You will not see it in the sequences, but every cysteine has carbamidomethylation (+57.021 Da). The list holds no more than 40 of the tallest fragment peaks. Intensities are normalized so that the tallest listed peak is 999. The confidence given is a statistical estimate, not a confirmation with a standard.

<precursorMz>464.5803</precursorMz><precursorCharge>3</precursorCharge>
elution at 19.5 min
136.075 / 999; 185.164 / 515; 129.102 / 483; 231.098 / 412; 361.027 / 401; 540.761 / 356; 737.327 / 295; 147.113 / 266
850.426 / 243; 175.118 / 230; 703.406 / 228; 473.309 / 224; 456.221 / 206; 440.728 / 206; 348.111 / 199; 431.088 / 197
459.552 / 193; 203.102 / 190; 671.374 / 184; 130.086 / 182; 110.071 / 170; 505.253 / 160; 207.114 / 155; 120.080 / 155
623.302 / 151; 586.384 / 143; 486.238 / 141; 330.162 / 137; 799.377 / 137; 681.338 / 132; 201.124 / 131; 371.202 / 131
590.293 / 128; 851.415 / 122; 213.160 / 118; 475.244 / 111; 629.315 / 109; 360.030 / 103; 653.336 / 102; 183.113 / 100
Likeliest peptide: VLTEVLNHDSHK (confident)
Calculated monoisotopic mass: 1390.7205 Da | Mass error: -1.0 ppm | Cleavages seen: 8 of 11 | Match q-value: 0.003 | Precursor neutral mass: 1390.719 Da
Peak annotations:
- 110.071: Imm-H
- 129.102: y1-H2O
- 130.086: y1-NH3
- 147.113: y1
- 185.164: a2
- 213.160: b2
- 371.202: y3
- 475.244: y8 2+
- 486.238: y4
- 590.293: y10 2+
- 623.302: y5
- 737.327: y6
- 850.426: y7

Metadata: Sample conditions: organism: Paraescarpia echinospica with endosymbiont; material: trophosome; setting: deep-sea cold seep. Digestion of the proteins employed trypsin. Spectra from LTQ Orbitrap.